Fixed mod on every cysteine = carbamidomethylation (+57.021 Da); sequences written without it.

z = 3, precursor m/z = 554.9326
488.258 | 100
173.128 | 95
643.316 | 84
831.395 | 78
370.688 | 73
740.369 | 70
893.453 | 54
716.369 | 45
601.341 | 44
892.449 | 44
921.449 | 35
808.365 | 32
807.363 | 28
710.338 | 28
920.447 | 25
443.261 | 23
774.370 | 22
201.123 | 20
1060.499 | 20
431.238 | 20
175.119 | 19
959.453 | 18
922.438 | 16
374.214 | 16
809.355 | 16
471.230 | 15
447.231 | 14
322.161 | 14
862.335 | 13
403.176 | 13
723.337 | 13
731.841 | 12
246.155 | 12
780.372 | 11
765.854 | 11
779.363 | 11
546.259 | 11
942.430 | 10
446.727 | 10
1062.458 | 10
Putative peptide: SLK[+114.0429]CTQDDINQAR (0.99)
Mods: a diglycine remnant of ubiquitin on K3; Elemental formula: C65H111N23O26S; Share of listed intensity explained: 46%; Cleavages seen: 11 of 12; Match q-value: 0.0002; Protein match: Epidermal growth factor receptor substrate 15-like 1 (Eps15l1, Q60902); Location: 530-542; Organism: Mus musculus; Neutral mass: 1661.776 Da; Residues the ladder does not order: S1-L2
Fragment annotation: {"y1": 175.119, "y2": 246.155, "y3": 374.214, "y4": 488.258, "y5": 601.341, "y6": 716.369, "y7": 831.395, "y8": 959.453, "y9": 1060.499, "y11²⁺": 731.841, "b2": 201.123, "b3": 443.261, "b8": 1062.458, "y4-NH3": 471.230, "y8-NH3": 942.430, "a2": 173.128, "int(K[+114.0429]C)": 403.176}

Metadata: In terms of species, the sample is from Mus musculus. Sample conditions: material: liver tissue; health: hepatocellular carcinoma. The peptides come from proteins digested with trypsin. Mass spectrometer: Orbitrap Fusion. Fragmentation method: HCD.